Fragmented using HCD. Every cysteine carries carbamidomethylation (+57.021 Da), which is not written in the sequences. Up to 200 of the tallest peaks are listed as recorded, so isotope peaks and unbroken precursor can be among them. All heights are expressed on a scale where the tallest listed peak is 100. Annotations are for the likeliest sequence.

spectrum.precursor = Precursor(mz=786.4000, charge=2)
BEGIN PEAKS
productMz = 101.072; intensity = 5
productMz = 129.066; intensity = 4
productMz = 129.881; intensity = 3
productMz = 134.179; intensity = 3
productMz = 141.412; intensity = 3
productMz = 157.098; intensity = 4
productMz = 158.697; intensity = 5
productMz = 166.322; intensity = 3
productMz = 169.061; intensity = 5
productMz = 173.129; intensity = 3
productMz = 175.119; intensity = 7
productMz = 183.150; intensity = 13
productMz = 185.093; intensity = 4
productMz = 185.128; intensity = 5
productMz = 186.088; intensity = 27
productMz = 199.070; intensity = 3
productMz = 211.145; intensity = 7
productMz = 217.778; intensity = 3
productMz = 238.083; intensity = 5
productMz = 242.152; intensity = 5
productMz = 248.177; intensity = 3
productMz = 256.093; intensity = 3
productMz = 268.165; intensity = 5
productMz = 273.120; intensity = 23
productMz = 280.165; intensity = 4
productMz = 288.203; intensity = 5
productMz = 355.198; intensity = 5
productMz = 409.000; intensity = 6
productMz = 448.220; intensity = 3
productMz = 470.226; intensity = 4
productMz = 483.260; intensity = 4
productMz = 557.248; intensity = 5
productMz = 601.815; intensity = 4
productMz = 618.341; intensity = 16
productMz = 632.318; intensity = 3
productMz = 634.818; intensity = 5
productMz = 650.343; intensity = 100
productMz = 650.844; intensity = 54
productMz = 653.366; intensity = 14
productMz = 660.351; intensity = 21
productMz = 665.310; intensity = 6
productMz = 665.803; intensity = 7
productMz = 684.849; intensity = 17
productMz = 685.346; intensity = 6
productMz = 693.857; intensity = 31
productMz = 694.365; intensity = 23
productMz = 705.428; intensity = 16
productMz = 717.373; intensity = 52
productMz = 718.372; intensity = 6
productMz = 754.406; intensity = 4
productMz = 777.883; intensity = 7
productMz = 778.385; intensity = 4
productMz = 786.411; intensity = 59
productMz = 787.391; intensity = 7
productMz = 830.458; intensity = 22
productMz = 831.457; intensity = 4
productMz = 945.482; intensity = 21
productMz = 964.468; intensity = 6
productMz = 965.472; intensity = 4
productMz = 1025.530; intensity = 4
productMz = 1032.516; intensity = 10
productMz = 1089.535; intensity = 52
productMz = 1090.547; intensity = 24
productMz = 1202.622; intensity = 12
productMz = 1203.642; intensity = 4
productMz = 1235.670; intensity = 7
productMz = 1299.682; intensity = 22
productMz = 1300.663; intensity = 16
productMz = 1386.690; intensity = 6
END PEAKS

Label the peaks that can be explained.
  101.072 Q immonium
  157.098 SP-CO internal
  169.061 b2-NH3
  175.119 y1
  183.150 PL-CO internal
  185.093 SP internal
  186.088 b2
  211.145 PL internal
  256.093 b3-NH3
  268.165 PLG internal
  273.120 b3
  288.203 y2
  355.198 SPLG internal
  470.226 PLGSD internal
  483.260 b5
  601.815 y11^2
  618.341 y12-CH4SO^2
  650.343 y12^2
  650.844 y12^2+i
  660.351 y5
  684.849 y13-H2O^2
  685.346 y13-H2O^2+i
  693.857 y13^2
  694.365 y13^2+i
  717.373 y6
  718.372 y6+i
  777.883 parent-NH3^2
  778.385 parent-NH3^2+i
  830.458 y7
  831.457 y7+i
  945.482 y8
  1032.516 y9
  1089.535 y10
  1090.547 y10+i
  1202.622 y11
  1235.670 y12-CH4SO
  1299.682 y12

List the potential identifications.
GQSPLGSDLGPQM(+15.99)LR (almost certain)

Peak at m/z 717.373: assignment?
The peak at m/z 717.373 is the ion y6, which here means the last 6 residues (GPQMLR), charge 1+.

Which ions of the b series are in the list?
b2, b3 and b5.

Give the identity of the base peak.
m/z 650.343 is labelled y12^2, which refers to the last 12 residues (PLGSDLGPQMLR), charge 2+.